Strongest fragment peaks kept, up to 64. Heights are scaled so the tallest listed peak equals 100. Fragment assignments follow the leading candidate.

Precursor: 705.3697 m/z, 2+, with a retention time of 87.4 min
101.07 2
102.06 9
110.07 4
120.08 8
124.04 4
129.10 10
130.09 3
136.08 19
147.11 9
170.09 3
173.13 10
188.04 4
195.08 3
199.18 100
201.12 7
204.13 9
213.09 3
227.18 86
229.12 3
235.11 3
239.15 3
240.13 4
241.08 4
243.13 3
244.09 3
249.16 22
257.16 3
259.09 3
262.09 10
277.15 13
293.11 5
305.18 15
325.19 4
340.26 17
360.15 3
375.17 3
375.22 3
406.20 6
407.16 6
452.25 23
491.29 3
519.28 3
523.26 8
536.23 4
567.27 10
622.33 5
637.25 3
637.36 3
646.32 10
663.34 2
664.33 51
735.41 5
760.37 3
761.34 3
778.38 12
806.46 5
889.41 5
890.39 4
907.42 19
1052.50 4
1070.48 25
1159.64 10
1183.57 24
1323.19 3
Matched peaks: 147.11 is y1, 204.13 is y2, 305.18 is y3, 452.25 is y4, 567.27 is y5, 664.33 is y6, 778.38 is y7, 907.42 is y8, 1070.48 is y9, 1183.57 is y10, 227.18 is b2, 340.26 is b3, 129.10 is y1-H2O, 130.09 is y1-NH3, 646.32 is y6-H2O, 760.37 is y7-H2O, 889.41 is y8-H2O, 890.39 is y8-NH3, 199.18 is a2, 213.09 is int(PN(deam)), 244.09 is int(EN), 249.16 is int(LY-CO), 277.15 is int(LY), 293.11 is int(YE), 360.15 is int(PN(deam)F), 406.20 is int(LYE), 407.16 is int(YEN), 519.28 is int(ILYE), 102.06 is imm(E), 120.08 is imm(F), 136.08 is imm(Y)
Potential peptides:
1) IILYENPN(deam)FTGK, firm
PTMs: deamidation on N8; Chemical formula: C66H100N14O20; Monoisotopic mass: 1408.7238 Da; Bond coverage: 10 of 11; Species: Mus musculus; Stretches of unproven order: none

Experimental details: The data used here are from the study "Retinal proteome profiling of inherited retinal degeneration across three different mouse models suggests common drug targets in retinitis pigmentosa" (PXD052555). The sample derives from Mus musculus. Frozen retinas ground in liquid nitrogen, lysed in SDC buffer, reduced with TCEP, alkylated with chloroacetamide, digested with Lys-C and trypsin, desalted on C18; label-free DDA LC-MS/MS on Q Exactive, MaxQuant/MaxLFQ quantification. Sample conditions: material: retina; genotype: Pde6b rd10 homozygous; health: retinitis pigmentosa model; time: postnatal day 38; setting: dark rearing to postnatal day 28, then cyclic light rearing for 9 days; sex: female. enzyme=trypsin. Which instrument and fragmentation? Q Exactive and HCD.